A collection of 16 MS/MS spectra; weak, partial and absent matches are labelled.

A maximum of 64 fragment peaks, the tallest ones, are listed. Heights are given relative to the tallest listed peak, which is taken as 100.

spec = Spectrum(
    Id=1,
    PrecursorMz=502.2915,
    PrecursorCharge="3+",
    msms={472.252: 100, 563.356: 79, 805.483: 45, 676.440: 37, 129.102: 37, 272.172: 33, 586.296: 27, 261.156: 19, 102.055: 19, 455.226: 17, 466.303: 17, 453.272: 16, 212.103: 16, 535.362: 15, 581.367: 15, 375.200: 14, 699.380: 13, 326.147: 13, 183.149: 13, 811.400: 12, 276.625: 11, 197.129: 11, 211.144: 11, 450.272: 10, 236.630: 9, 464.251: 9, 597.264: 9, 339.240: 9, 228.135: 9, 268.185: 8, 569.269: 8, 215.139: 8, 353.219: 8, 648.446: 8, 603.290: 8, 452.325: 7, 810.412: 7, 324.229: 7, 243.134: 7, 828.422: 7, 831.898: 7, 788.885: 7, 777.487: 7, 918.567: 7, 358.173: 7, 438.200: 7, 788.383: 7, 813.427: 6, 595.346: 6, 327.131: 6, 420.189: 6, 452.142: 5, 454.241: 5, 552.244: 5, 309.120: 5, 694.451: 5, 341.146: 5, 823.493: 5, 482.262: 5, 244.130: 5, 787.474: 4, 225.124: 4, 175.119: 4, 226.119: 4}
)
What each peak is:
imm E	102.055
y1-18	129.102
internal PI-28	183.149
a2	197.129
internal PI	211.144
internal NP	212.103
internal LE-28	215.139
b2	225.124
internal LN	228.135
y4^2	236.630
internal LE	243.134
y2-17	244.130
y2	261.156
internal PIL	324.229
internal NPN	326.147
internal IKP	339.240
b3	353.219
y3-17	358.173
y3	375.200
b4	450.272
internal IKPI	452.325
internal PILE	453.272
y4-18	454.241
y4-17	455.226
y4	472.252
a5	535.362
b5	563.356
y5-17	569.269
y5	586.296
a6	648.446
b6	676.440
y6	699.380
a7	777.487
b7-18	787.474
b7	805.483
y7-18	810.412
y7-17	811.400
y7	828.422
b8	918.567
Hits:
#1 (-18.01)-EIKPILELNPNNK as its M+1 isotope (confidence 99%)
Modified residues: cyclisation to pyroglutamate on the N-terminus
Calculated monoisotopic mass: 1502.8457 Da
Order taken from the database: E1-I2, N12-K13

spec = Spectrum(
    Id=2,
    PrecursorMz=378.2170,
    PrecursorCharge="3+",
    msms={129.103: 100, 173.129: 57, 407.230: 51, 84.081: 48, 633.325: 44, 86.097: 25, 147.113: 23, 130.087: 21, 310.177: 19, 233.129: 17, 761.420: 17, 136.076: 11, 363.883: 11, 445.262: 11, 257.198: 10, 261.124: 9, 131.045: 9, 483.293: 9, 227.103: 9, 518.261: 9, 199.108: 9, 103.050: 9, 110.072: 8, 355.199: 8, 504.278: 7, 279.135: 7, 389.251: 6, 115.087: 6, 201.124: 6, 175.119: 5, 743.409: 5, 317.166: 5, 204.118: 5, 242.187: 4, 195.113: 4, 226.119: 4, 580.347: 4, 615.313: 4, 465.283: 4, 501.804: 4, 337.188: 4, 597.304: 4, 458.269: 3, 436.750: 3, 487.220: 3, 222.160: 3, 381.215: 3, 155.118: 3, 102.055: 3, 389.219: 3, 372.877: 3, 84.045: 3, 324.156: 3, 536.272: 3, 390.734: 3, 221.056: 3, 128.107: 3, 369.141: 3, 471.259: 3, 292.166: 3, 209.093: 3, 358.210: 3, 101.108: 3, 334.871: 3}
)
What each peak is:
imm E-18	84.045
imm K-17	84.081
imm L/I	86.097
imm K	101.108
a1	102.055
y1-18	129.103
y1-17	130.087
imm Y	136.076
y1	147.113
y3^2	204.118
y2-18	292.166
y2	310.177
y5^2	317.166
internal PEP	324.156
y8^3	334.871
internal KPE-18	337.188
internal KPE	355.199
y6^2	381.215
y3-18	389.219
y3	407.230
y7-17^2	436.750
y7^2	445.262
internal KKPE	483.293
internal PEPY	487.220
y8^2	501.804
y4-18	518.261
y4	536.272
y5-18	615.313
y5	633.325
y6-18	743.409
y6	761.420
Hits:
#1 (+42.01)-SLKKPEPYK as its M+1 isotope (confidence 90%)
Modified residues: acetylation on the N-terminus
Calculated monoisotopic mass: 1130.6336 Da
Order taken from the database: none

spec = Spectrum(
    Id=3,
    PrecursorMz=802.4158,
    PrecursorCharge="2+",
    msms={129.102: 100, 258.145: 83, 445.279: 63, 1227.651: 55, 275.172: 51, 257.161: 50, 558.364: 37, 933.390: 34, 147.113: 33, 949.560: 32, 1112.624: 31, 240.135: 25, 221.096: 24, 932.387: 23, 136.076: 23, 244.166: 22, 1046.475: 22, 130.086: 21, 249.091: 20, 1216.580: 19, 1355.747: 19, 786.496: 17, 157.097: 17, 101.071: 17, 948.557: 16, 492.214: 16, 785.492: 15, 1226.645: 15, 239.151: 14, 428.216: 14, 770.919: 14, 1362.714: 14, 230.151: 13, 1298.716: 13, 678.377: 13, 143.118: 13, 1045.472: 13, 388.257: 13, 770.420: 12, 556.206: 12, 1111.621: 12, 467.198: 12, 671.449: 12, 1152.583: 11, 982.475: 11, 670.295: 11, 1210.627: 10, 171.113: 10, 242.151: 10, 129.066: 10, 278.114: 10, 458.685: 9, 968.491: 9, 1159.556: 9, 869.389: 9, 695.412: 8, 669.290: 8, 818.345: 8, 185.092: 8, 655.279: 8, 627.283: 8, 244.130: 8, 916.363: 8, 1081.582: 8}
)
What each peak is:
imm Q	101.071
y1-18	129.102
y1-17	130.086
imm Y	136.076
y1	147.113
b2-64	185.092
a2	221.096
b2	249.091
y2-18	257.161
y2-17	258.145
y2	275.172
y3	388.257
b4-64	428.216
y4	445.279
b4	492.214
internal DYYN	556.206
y5	558.364
a5	627.283
b5	655.279
y6	671.449
y7	785.492
y7 M+1	786.496
b6	818.345
b7	932.387
b7 M+1	933.390
y8	948.557
y8 M+1	949.560
b8	1045.472
b8 M+1	1046.475
y9	1111.621
y9 M+1	1112.624
y10	1226.645
y10 M+1	1227.651
Hits:
#1 M(+15.99)TKDYYNILGIQK as its M+1 isotope (confidence 98%)
Modified residues: oxidation on M1
Calculated monoisotopic mass: 1601.8123 Da
Order taken from the database: M1-T2

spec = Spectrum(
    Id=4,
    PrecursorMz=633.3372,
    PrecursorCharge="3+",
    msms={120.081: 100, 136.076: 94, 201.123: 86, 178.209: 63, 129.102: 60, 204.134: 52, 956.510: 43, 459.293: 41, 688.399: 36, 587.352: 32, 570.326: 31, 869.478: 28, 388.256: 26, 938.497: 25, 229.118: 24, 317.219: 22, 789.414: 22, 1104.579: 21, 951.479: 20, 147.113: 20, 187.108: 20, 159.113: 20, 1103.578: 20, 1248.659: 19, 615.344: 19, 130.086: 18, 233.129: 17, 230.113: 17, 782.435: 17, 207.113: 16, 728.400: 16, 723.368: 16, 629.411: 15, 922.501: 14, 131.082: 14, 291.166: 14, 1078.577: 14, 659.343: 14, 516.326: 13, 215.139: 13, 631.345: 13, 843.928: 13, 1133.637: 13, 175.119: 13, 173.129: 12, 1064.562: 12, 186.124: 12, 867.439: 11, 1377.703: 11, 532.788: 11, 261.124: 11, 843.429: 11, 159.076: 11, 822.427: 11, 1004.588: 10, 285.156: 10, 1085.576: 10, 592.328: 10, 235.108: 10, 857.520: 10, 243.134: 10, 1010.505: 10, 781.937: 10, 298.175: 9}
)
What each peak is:
imm F	120.081
y1-18	129.102
y1-17	130.086
imm Y	136.076
y1	147.113
y3^2	159.113
y2-18	186.124
y2-17	187.108
y2	204.134
a2	243.134
internal PIS	298.175
y3	317.219
y4	388.256
y5	459.293
y6-17	570.326
y6	587.352
y7	688.399
y9	922.501
Hits:
#1 (+42.01)-DLYAM(+15.99)LPISFTQAALGK as its M+1 isotope (confidence 90%)
Modified residues: acetylation on the N-terminus and oxidation on M5
Calculated monoisotopic mass: 1895.9703 Da
Order taken from the database: D1-I8, S9-F10

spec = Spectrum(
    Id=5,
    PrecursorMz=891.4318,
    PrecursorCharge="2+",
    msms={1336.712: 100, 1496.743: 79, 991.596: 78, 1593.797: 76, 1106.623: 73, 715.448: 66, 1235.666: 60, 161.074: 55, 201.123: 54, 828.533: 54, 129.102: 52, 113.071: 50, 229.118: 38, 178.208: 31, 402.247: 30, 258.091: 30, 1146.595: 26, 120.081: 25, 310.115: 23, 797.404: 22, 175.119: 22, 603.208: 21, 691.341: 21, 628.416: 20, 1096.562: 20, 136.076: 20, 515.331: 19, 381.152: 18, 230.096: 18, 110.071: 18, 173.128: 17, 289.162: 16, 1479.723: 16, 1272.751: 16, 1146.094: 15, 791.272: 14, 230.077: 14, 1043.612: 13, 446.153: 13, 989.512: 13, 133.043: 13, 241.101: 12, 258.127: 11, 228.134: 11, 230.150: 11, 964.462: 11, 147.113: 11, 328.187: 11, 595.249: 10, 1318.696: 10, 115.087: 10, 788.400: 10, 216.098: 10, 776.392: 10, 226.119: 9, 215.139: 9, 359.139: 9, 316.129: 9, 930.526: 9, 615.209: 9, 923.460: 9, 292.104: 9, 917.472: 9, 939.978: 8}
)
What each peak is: nothing assigned
Hits: no peptide assigned

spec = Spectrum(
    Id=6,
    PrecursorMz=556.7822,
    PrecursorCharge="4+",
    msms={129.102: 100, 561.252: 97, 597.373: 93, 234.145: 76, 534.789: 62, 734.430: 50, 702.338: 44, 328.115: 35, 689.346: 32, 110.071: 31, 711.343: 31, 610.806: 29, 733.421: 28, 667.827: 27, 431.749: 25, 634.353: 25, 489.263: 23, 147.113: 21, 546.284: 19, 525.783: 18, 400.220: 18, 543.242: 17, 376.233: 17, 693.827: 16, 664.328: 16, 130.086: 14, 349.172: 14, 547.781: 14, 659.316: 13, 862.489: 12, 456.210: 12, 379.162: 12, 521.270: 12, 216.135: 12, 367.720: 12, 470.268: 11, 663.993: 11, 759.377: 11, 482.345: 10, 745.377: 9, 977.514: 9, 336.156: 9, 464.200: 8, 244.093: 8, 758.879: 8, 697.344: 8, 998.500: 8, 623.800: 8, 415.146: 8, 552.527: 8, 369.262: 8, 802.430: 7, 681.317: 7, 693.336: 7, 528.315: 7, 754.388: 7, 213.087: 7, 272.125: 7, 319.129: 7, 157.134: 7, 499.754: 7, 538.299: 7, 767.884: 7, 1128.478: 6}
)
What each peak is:
imm H	110.071
y1-18	129.102
y1-17	130.086
y1	147.113
internal PD	213.087
y2-18	216.135
y2	234.145
internal QN(+0.98)	244.093
y5-18^2	272.125
internal PDD	328.115
y3	349.172
b6^2	367.720
b3	369.262
internal PDDS	415.146
b7^2	431.749
internal KPDD	456.210
y4	464.200
b4	482.345
b8^2	489.263
y5-18	543.242
b9^2	546.284
y5	561.252
b5	597.373
b10^2	610.806
y11^2	623.800
b11-17^2	659.316
b17^3	663.993
b17^3 M+1	664.328
b11^2	667.827
y12^2	681.317
y6	689.346
b12-18^2	702.338
b12^2	711.343
b6	734.430
b13-18^2	758.879
b13-17^2	759.377
b13^2	767.884
y7	802.430
b7	862.489
b8	977.514
Hits:
#1 RVLLDHQN(+0.98)NENSIKPDDSK as its M+1 isotope (confidence 98%)
Modified residues: deamidation on N8
Calculated monoisotopic mass: 2222.0927 Da
Order taken from the database: R1-L3

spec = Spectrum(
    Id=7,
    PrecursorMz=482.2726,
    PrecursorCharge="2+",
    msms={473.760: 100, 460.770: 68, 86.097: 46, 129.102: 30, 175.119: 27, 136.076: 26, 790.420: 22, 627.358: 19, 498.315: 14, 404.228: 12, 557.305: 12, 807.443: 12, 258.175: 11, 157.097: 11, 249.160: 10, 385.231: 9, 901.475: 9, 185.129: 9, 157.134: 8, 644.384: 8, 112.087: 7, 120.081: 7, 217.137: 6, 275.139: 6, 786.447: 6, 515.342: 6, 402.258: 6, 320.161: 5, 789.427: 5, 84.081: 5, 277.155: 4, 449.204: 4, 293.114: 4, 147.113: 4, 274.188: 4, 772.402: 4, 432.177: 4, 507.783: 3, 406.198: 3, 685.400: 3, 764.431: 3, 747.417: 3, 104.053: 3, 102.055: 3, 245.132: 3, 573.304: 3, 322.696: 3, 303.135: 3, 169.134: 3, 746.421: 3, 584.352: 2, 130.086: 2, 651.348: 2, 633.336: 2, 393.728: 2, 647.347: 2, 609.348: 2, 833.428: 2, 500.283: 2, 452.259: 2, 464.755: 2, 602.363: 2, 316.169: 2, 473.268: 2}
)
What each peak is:
imm L/I	86.097
imm E	102.055
imm R-17	112.087
imm Y	136.076
y1	175.119
y4^2	258.175
y5^2	322.696
y3-17	385.231
y3	402.258
y6^2	404.228
internal YEI	406.198
y4-17	498.315
y4	515.342
y5-17	627.358
y5	644.384
y6-17	790.420
y6	807.443
Hits:
#1 (+42.01)-LYEIARR as its M+1 isotope (confidence 90%)
Modified residues: acetylation on the N-terminus
Calculated monoisotopic mass: 961.5345 Da
Order taken from the database: A5-R6

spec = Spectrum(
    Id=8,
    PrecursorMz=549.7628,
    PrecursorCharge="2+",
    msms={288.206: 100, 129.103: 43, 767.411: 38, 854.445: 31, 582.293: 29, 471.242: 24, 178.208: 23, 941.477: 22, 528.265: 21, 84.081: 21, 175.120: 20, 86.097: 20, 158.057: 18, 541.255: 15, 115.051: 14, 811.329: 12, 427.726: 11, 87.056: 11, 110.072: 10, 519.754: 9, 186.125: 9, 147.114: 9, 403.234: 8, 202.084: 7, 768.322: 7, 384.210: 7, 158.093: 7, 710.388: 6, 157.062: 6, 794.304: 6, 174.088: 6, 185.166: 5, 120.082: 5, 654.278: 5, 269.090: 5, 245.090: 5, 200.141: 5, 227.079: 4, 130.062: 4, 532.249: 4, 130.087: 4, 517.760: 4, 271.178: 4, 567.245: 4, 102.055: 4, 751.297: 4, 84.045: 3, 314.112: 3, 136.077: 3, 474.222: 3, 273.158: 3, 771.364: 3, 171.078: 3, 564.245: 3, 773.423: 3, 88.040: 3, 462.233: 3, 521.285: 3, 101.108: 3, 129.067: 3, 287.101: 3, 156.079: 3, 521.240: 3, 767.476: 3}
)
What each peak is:
imm L/I	86.097
imm N	87.056
imm D	88.040
imm H	110.072
y1-17	158.093
internal NS-28	174.088
y1	175.120
internal NS	202.084
y2-17	271.178
y2	288.206
y7^2	427.726
y8-18^2	462.233
y8^2	471.242
y7	854.445
y8	941.477
Hits:
#1 (+42.01)-DSHLN(+0.98)NSIR (confidence 60%)
#2 (+42.01)-DSHLNN(+0.98)SIR (confidence 35%)

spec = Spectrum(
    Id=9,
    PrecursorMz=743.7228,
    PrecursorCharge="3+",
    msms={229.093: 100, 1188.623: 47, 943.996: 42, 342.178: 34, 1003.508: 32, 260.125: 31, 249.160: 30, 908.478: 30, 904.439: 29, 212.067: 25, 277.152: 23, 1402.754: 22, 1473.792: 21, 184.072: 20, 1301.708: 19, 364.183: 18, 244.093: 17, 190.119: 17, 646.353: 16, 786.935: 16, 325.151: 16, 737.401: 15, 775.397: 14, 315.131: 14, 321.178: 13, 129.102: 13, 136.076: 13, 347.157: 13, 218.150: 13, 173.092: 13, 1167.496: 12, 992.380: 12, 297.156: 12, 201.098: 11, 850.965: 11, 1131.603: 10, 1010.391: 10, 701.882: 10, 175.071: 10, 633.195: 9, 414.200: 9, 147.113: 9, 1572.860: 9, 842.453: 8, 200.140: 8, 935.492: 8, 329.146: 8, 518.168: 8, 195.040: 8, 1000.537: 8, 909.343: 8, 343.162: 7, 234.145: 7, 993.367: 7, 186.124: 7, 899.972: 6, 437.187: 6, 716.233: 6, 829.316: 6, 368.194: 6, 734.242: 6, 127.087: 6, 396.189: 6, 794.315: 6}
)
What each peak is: nothing assigned
Hits: not identified

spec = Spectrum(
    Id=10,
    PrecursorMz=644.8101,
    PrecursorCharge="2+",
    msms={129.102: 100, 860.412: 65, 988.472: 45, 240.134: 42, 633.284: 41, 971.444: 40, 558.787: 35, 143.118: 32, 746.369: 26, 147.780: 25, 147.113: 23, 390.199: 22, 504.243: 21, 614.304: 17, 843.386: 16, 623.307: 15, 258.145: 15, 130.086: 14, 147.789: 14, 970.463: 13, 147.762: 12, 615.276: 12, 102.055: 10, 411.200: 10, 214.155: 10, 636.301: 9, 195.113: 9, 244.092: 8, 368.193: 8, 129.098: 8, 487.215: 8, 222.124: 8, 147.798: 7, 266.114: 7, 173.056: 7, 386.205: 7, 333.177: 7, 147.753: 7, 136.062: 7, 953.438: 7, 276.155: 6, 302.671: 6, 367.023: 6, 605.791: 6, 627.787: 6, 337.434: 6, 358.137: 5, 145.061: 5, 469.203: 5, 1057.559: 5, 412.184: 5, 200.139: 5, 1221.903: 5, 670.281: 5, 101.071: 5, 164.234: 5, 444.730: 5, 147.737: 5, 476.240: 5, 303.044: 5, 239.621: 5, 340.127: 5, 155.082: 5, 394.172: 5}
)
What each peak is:
imm Q	101.071
imm E	102.055
y1-18	129.102
y1-17	130.086
y1	147.113
internal EN	244.092
y2-18	258.145
y2	276.155
y3	333.177
internal ENGG	358.137
y4	390.199
y5-17	487.215
y5	504.243
y10^2	558.787
y6-18	615.276
y6	633.284
y7	746.369
y8-17	843.386
y8	860.412
y9-18	970.463
y9-17	971.444
y9	988.472
Hits:
#1 (+42.01)-EKQNIENGGEK as its M+1 isotope (confidence 90%)
Modified residues: acetylation on the N-terminus
Calculated monoisotopic mass: 1286.6103 Da
Order taken from the database: none

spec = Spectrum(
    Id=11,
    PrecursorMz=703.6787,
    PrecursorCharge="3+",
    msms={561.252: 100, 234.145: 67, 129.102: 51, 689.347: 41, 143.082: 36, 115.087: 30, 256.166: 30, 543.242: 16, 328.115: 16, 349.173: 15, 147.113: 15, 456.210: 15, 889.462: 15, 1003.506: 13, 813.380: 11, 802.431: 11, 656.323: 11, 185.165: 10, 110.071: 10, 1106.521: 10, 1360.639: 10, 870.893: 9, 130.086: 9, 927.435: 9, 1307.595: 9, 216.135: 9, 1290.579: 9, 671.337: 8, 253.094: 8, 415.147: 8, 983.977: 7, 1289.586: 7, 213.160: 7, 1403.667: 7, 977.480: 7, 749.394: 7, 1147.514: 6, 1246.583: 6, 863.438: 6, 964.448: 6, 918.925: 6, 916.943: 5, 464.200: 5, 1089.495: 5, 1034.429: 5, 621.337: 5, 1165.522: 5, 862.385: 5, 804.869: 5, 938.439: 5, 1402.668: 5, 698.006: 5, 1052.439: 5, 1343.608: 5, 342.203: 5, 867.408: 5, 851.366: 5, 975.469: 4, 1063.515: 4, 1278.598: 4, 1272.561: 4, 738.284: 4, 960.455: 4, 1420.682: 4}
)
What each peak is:
imm H	110.071
y1-18	129.102
y1-17	130.086
y1	147.113
y2-18	216.135
y2	234.145
internal DH	253.094
internal PDD	328.115
internal LLD	342.203
y3	349.173
internal PDDS	415.147
internal KPDD	456.210
y4	464.200
y5-18	543.242
y5	561.252
y17^3	656.323
y6-18	671.337
y6	689.347
y7	802.431
y14-17^2	804.869
y14^2	813.380
y15-17^2	862.385
y15^2	870.893
y8	889.462
y16-17^2	918.925
y16^2	927.435
y17-17^2	975.469
y17^2	983.977
y9	1003.506
y11	1246.583
b11-17	1289.586
b11-17 M+1	1290.579
y12-17	1343.608
y12	1360.639
b12-17	1402.668
b12-17 M+1	1403.667
Hits:
#1 (+42.01)-VLLDHQNNENSIKPDDSK as its M+1 isotope (confidence 60%)
#2 (+42.01)-VLLDHQ(+0.98)NNENSIKPDDSK (confidence 20%)
#3 (+42.01)-VLLDHQN(+0.98)NENSIKPDDSK (confidence 10%)

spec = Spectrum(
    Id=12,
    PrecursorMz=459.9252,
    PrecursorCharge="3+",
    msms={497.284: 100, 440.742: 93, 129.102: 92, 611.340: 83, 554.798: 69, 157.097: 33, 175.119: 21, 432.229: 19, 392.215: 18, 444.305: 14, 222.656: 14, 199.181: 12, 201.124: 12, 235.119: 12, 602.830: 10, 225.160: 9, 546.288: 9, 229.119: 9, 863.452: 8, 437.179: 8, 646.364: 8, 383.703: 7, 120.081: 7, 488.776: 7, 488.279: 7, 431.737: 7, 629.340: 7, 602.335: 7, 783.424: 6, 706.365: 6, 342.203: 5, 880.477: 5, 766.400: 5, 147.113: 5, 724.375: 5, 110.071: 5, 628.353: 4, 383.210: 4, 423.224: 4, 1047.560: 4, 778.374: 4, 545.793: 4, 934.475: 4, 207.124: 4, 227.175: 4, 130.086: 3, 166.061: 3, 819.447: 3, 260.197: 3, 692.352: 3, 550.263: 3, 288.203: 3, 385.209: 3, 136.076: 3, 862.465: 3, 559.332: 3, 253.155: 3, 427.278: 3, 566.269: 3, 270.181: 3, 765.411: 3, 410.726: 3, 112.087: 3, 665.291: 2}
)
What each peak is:
imm H	110.071
imm R-17	112.087
y1	175.119
internal LD-28	201.124
internal PH-28	207.124
y3^2	222.656
internal LD	229.119
internal PH	235.119
internal LDL	342.203
y6-18^2	383.210
y6-17^2	383.703
y6^2	392.215
y3-17	427.278
y7-18^2	431.737
y7-17^2	432.229
internal PHSD	437.179
y7^2	440.742
y3	444.305
y8-18^2	488.279
y8-17^2	488.776
y9-18^2	545.793
y9-17^2	546.288
internal PHSDL	550.263
y9^2	554.798
y4	559.332
y10-18^2	602.335
y10-17^2	602.830
y10^2	611.340
y5-18	628.353
y5-17	629.340
y5	646.364
internal PHSDLR	706.365
y6-18	765.411
y6-17	766.400
y6	783.424
y7-18	862.465
y7-17	863.452
y7	880.477
Hits:
#1 (+42.01)-ILDLPHSDLRR as its M+1 isotope (confidence 99%)
Modified residues: acetylation on the N-terminus
Calculated monoisotopic mass: 1375.7572 Da
Order taken from the database: D3-L4, L9-R10

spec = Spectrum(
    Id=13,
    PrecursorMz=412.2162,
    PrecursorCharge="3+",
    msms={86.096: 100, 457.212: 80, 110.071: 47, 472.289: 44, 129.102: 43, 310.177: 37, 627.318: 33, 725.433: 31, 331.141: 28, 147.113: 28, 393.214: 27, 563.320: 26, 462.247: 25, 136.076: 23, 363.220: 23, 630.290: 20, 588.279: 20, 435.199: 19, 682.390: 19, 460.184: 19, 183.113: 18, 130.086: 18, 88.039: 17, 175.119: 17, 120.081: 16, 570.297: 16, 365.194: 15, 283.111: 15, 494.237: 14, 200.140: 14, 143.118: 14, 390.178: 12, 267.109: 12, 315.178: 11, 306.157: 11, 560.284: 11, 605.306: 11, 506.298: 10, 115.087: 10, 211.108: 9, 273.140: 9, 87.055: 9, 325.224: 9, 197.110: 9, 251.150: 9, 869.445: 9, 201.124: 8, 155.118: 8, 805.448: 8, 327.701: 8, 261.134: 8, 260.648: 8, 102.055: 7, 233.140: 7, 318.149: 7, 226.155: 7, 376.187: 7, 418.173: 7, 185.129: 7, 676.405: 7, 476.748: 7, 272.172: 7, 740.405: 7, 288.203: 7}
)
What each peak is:
imm L/I	86.096
a1	87.055
imm E	102.055
imm H	110.071
y1-18	129.102
y1-17	130.086
imm Y	136.076
y1	147.113
a2	200.140
b2-17	211.108
internal IH	251.150
internal HE	267.109
y2	310.177
internal GIM(+15.99)	318.149
b3	365.194
y3-64	393.214
y3	457.212
b4	494.237
y4-64	506.298
y5-64	563.320
y4	570.297
y5	627.318
y6-64	676.405
y6	740.405
y7-64	805.448
y7	869.445
Hits:
#1 NIHELGIM(+15.99)YK as its M+1 isotope (confidence 99%)
Modified residues: oxidation on M8
Calculated monoisotopic mass: 1232.6223 Da
Order taken from the database: N1-H3

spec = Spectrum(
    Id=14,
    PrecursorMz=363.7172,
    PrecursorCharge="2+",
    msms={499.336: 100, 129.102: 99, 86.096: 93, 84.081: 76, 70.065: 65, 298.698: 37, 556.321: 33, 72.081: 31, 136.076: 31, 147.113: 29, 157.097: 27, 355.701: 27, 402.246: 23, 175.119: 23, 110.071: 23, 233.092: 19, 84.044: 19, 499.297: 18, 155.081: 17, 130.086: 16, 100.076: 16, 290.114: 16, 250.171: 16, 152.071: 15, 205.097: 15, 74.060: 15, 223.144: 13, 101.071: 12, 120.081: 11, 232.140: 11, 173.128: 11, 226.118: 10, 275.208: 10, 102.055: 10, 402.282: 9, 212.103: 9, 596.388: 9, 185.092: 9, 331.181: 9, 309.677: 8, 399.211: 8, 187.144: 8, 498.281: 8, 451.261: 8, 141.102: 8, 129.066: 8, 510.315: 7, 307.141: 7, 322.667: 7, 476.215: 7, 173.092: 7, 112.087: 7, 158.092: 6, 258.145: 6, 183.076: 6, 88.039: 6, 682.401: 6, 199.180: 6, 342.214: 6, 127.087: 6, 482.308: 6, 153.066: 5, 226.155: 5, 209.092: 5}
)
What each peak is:
imm P	70.065
imm K-17	84.081
imm L/I	86.096
imm R-17	112.087
y1-17	158.092
y1	175.119
internal GPG	212.103
y2	232.140
y4	402.246
y5	499.297
y6	556.321
Hits:
#1 (+42.01)-KGPGIGR (confidence 99%)
Modified residues: acetylation on the N-terminus
Calculated monoisotopic mass: 725.4184 Da
Order taken from the database: G4-I5

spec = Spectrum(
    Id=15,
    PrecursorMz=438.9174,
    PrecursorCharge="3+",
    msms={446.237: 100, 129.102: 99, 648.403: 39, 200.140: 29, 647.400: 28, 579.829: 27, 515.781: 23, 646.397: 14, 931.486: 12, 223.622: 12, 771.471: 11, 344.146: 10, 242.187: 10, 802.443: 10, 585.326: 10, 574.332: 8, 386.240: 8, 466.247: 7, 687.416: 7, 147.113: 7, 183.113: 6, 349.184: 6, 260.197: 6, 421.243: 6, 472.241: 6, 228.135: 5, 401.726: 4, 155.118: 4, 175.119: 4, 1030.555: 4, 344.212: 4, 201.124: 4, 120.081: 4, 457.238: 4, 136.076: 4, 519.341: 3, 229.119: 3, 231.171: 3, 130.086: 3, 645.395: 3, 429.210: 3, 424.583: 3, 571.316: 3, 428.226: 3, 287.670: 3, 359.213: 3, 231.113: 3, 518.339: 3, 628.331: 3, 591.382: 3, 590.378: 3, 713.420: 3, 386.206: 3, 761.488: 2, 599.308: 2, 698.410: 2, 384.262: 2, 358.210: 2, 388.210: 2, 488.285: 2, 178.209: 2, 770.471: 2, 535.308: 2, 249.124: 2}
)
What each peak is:
y1	175.119
y4^2	223.622
y5^2	287.670
internal VED	344.146
y6^2	344.212
y3	349.184
y7^2	401.726
y4-18	428.226
y4-17	429.210
y4	446.237
y8-18^2	457.238
y8^2	466.247
internal KVED	472.241
y9^2	515.781
y10-17^2	571.316
y5	574.332
y10^2	579.829
y6	687.416
y7	802.443
y8	931.486
y9	1030.555
Hits:
#1 (+42.01)-IKVEDLKPSSR as its M+1 isotope (confidence 90%)
Modified residues: acetylation on the N-terminus
Calculated monoisotopic mass: 1312.7351 Da
Order taken from the database: none

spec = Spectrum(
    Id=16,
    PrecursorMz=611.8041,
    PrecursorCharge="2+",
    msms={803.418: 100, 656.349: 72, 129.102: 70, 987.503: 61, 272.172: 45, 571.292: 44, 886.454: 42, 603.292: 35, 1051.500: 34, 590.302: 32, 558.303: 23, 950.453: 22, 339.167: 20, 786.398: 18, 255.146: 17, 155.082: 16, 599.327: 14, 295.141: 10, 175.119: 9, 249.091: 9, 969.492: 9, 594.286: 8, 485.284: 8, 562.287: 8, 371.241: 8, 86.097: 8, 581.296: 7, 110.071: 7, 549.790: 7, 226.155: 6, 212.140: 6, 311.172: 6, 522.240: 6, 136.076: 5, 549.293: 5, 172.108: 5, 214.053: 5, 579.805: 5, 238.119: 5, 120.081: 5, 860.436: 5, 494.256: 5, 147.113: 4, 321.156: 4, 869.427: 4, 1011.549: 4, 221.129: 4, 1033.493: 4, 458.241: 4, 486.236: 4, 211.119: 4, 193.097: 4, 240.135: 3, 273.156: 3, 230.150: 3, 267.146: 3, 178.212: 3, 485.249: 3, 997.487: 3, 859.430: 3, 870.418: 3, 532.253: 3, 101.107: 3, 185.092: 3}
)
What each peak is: nothing assigned
Hits: unknown

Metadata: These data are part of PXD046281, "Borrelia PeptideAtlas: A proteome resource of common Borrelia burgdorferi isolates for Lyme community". Sample organism: Borreliella burgdorferi. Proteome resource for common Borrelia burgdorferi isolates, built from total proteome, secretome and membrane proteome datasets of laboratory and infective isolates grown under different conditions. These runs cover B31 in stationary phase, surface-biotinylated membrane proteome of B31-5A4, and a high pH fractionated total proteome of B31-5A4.